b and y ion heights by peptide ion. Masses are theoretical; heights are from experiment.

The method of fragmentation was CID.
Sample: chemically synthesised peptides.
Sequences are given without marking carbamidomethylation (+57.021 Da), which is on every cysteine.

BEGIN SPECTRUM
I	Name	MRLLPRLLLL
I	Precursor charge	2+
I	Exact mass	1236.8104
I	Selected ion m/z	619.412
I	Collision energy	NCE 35
mz	int	annotation
245.186	0.10	y2
288.149	0.22	b2
306.189	0.02	b5 2+
358.270	0.03	y3
362.758	0.02	y6 2+
384.239	0.52	b6 2+
401.233	0.08	b3
440.781	0.08	b7 2+
471.354	0.03	y4
475.842	0.03	y8 2+
497.323	0.39	b8 2+
514.317	0.23	b4
553.892	1.00	y9 2+
611.370	0.31	b5
627.455	0.02	y5
724.508	0.53	y6
767.471	0.02	b6
837.592	0.30	y7
880.555	0.02	b7
950.676	0.71	y8
993.639	0.06	b8
1106.777	0.03	y9
END SPECTRUM

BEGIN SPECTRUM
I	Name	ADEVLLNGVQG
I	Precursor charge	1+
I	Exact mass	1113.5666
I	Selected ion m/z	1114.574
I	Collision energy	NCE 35
mz	int	annotation
415.182	0.01	b4
474.231	0.06	y5
528.266	0.05	b5
587.315	0.11	y6
641.350	0.19	b6
700.399	0.10	y7
755.393	0.13	b7
799.467	0.03	y8
812.415	0.16	b8
911.483	1.00	b9
928.510	0.03	y9
1039.542	0.49	b10
END SPECTRUM

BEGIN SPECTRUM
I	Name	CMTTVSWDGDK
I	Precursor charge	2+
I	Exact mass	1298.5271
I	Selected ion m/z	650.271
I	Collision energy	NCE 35
mz	int	annotation
292.078	0.20	b2
319.161	0.07	y3
393.126	0.17	b3
434.188	0.12	y4
494.174	0.06	b4
504.735	0.02	y9 2+
570.255	0.02	y10 2+
593.242	0.24	b5
620.267	0.25	y5
680.274	0.04	b6
707.299	1.00	y6
806.368	0.30	y7
866.354	0.02	b7
907.416	0.34	y8
981.380	0.05	b8
1008.463	0.87	y9
1038.402	0.02	b9
1139.504	0.02	y10
1153.429	0.05	b10
END SPECTRUM

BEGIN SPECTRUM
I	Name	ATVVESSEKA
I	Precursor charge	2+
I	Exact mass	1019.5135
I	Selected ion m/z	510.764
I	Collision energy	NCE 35
mz	int	annotation
173.092	0.06	b2
218.150	0.04	y2
272.160	0.09	b3
325.653	0.01	y6 2+
347.193	0.04	y3
371.229	0.22	b4
375.187	0.03	y7 2+
424.722	0.20	y8 2+
434.225	0.16	y4
466.240	1.00	b9 2+
475.245	0.42	y9 2+
500.271	0.28	b5
521.257	0.19	y5
587.304	0.19	b6
650.299	0.43	y6
674.336	0.06	b7
749.368	0.51	y7
803.378	0.20	b8
848.436	0.36	y8
931.473	0.10	b9
END SPECTRUM

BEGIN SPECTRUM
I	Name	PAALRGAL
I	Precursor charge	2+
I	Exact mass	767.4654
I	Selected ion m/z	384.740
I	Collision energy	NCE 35
mz	int	annotation
132.102	0.03	y1
169.097	0.33	b2
240.134	0.08	b3
255.163	0.04	b5 2+
283.674	0.02	b6 2+
319.193	0.21	b7 2+
353.218	0.03	b4
416.262	0.07	y4
509.319	0.02	b5
529.346	0.17	y5
566.341	0.02	b6
600.383	1.00	y6
637.378	0.07	b7
671.420	0.37	y7
END SPECTRUM

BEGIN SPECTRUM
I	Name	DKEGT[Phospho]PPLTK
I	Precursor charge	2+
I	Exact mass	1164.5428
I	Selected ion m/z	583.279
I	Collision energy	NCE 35
mz	int	annotation
244.129	0.05	b2
248.160	0.02	y2
278.179	0.01	y5 2+
361.245	0.10	y3
373.172	0.07	b3
430.193	0.02	b4
458.297	0.03	y4
459.702	0.02	b8 2+
461.718	0.03	y8 2+
510.226	0.02	b9 2+
525.765	0.26	y9 2+
555.350	1.00	y5
611.207	0.07	b5
736.364	0.02	y6
793.386	0.08	y7
918.397	0.02	b8
922.428	0.06	y8
1019.445	0.03	b9
END SPECTRUM

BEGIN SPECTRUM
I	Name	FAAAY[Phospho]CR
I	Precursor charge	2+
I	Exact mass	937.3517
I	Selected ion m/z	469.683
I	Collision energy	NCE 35
mz	int	annotation
219.113	0.38	b2
290.150	0.19	b3
325.112	0.01	y4 2+
335.150	0.06	y2
361.187	0.60	b4
396.149	0.06	y6 2+
578.179	0.28	y3
604.217	0.04	b5
649.216	0.40	y4
720.253	1.00	y5
791.291	0.07	y6
END SPECTRUM

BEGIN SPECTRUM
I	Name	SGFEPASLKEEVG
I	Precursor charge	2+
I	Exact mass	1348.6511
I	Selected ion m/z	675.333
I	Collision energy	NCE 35
mz	int	annotation
292.129	0.10	b3
421.172	0.29	b4
433.193	0.02	y4
465.251	0.06	y9 2+
518.225	0.02	b5
523.761	0.03	b10 2+
529.772	0.03	y10 2+
561.288	0.17	y5
588.283	0.32	b11 2+
589.262	0.10	b6
603.306	0.05	y11 2+
631.817	0.02	y12 2+
637.817	1.00	b12 2+
761.404	0.11	y7
789.378	0.19	b8
832.441	0.04	y8
917.473	0.04	b9
929.494	0.90	y9
1046.515	0.04	b10
1058.536	0.06	y10
1175.558	0.23	b11
END SPECTRUM

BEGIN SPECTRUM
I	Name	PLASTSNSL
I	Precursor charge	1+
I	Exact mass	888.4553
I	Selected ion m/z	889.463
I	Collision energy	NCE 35
mz	int	annotation
282.181	0.17	b3
333.177	0.06	y3
369.213	0.33	b4
420.209	0.09	y4
470.261	0.21	b5
521.257	0.43	y5
557.293	0.29	b6
608.289	0.73	y6
671.336	0.66	b7
679.326	0.48	y7
758.368	1.00	b8
792.410	0.14	y8
END SPECTRUM

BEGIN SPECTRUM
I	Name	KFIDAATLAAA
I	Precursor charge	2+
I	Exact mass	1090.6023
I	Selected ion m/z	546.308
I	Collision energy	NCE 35
mz	int	annotation
161.092	0.02	y2
232.129	0.02	y3
345.213	0.02	y4
374.205	0.02	b7 2+
389.255	0.03	b3
430.747	0.06	b8 2+
446.261	0.07	y5
466.266	0.38	b9 2+
501.785	1.00	b10 2+
504.282	0.02	b4
517.298	0.19	y6
575.319	0.04	b5
646.356	0.08	b6
703.362	0.04	y8
747.404	0.04	b7
860.488	0.07	b8
931.525	0.17	b9
1002.562	0.01	b10
END SPECTRUM